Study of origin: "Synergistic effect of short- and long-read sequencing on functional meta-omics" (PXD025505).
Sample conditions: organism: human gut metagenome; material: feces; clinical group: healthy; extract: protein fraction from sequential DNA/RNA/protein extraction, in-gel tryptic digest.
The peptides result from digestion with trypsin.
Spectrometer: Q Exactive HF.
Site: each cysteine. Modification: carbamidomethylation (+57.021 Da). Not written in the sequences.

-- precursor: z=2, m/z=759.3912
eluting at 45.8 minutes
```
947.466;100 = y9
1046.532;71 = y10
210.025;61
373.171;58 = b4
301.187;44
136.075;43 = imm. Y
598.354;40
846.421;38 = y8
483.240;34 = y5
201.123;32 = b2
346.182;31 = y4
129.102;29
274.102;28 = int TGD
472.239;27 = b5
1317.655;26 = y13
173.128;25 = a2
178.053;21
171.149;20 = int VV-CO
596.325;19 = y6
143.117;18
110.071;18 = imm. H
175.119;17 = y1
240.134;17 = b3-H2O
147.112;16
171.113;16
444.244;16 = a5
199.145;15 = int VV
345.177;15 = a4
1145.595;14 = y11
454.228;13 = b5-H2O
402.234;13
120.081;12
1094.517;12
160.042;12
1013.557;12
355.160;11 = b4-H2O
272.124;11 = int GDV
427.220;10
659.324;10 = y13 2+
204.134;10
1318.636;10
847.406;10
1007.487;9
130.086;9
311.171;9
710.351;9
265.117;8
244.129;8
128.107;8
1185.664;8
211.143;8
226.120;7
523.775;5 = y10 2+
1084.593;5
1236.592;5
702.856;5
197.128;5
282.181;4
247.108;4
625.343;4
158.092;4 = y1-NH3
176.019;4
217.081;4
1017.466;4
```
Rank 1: VTGDVVTSYIHGGGR, probability 99%
PTMs: none | Calculated monoisotopic mass: 1516.7634 Da | Precursor error: +2.9 ppm | Explained intensity: 60% | Backbone bonds with an ion: 9 of 14 | Residues whose order the peaks leave open: V1-T2, G3-D4, S8-Y9